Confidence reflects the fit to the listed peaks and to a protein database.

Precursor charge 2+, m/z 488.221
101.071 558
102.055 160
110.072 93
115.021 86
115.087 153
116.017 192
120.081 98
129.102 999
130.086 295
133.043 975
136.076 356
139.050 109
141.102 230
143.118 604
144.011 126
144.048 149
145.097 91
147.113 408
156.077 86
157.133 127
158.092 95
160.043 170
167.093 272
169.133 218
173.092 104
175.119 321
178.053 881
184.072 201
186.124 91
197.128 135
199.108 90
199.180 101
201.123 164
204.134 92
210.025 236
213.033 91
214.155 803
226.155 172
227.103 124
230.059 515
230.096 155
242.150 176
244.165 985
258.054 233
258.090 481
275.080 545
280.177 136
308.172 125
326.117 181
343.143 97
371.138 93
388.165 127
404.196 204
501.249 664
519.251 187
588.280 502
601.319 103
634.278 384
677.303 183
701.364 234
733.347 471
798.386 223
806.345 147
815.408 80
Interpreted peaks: 147.113: y1+, 244.165: y2+, 404.196: y3+, 501.249: y4+, 588.280: y5+, 701.364: y6+, 815.408: y7+, 275.080: b2+, 388.165: b3+, 129.102: y1-H2O+, 130.086: y1-NH3+, 226.155: y2-H2O+, 798.386: y7-NH3+, 258.054: b2-NH3+, 371.138: b3-NH3+, 133.043: a1+
Match: C(cam)NLSPC(cam)PK - 99%
Bonds covered: 7 of 7; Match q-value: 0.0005; Protein match: VWFA domain-containing protein (BOX15_Mlig022224g1, A0A267GJ37); Organism: Macrostomum lignano; Observed mass: 974.427 Da; Order not shown by the fragments: none

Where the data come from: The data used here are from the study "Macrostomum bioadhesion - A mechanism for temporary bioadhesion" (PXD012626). The sample was prepared from Macrostomum lignano. The study identifies the proteins behind temporary adhesion in the flatworm Macrostomum lignano. Adhesive footprints from intact and tail-amputated worms, deglycosylated tail tissue, and lectin PNA pull-downs with blocked-lectin controls were analysed by LC-MS/MS after digestion with different proteases. Experimental condition: strain: DV1; material: adhesive footprints. Proteins were cut into peptides with trypsin. Run on Q Exactive, fragmented with HCD.